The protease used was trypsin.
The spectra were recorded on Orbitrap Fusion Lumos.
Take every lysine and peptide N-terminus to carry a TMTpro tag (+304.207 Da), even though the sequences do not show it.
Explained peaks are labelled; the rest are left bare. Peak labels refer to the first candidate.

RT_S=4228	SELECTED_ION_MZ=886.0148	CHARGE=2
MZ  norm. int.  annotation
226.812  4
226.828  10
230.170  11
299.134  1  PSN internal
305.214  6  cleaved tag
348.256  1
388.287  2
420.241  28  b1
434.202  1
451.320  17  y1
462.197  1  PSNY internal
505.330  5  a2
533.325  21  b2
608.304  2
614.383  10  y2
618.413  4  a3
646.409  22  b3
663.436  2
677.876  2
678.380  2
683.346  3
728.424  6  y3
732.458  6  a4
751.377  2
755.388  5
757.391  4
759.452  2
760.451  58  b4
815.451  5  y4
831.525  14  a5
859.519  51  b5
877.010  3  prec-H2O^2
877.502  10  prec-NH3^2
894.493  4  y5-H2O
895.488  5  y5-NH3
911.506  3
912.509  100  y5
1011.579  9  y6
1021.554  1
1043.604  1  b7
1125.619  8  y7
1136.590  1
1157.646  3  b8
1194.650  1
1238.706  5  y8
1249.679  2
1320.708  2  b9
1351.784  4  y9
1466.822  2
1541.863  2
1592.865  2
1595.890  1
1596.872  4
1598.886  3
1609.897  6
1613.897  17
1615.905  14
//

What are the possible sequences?
DLLNVPSNYK
Confidence: confident, 99%
Close rivals: none

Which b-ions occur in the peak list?
b1, b2, b3, b4, b5, b7, b8 and b9.

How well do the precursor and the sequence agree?
The calculated m/z equals 886.0159; accordingly, the error equals -1.3 ppm.

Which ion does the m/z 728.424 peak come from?
That peak, m/z 728.424, is y3: the last 3 residues (NYK), charge 1+.

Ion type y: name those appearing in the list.
y1, y2, y3, y4, y5, y6, y7, y8 and y9.